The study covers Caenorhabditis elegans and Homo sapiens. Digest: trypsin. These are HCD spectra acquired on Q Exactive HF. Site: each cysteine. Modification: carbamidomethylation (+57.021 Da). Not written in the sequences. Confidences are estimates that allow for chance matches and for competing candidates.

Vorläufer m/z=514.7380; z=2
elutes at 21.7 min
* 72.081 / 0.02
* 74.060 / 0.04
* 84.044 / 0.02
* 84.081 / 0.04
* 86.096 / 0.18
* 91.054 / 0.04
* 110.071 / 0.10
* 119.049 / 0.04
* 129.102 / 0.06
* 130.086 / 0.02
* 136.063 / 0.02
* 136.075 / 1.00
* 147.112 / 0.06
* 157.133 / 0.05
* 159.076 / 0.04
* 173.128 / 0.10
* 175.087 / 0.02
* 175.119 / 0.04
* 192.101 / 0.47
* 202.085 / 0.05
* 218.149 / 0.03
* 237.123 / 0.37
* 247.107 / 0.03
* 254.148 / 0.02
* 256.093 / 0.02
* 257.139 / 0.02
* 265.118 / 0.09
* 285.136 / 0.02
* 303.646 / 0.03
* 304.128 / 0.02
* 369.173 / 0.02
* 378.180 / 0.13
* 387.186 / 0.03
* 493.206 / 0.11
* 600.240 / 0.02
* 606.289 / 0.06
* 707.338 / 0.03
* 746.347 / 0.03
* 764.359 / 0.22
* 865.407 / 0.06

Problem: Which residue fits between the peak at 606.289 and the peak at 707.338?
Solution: The match is threonine (T): gap 101.049, residue mass 101.048.

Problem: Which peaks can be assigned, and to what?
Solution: y1 (147.11), y2 (218.15), y3 (378.18), y4 (493.21), y4^2 (247.11), y5 (606.29), y5^2 (303.65), y6 (707.34), y7 (764.36), y8 (865.41), b2 (265.12), y1-H2O (129.10), y1-NH3 (130.09), y7-H2O (746.35), b3-H2O (304.13), a2 (237.12), int(TG) (159.08), int(GTLD) (387.19), imm(T) (74.06), imm(K-NH3) (84.08), imm(L/I) (86.10), imm(Y) (136.08)

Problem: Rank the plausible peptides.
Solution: YTGTLDCAK
Match confidence: 99%
Alternative assignments: none close

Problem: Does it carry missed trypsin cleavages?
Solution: None.

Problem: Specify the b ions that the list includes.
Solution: b2.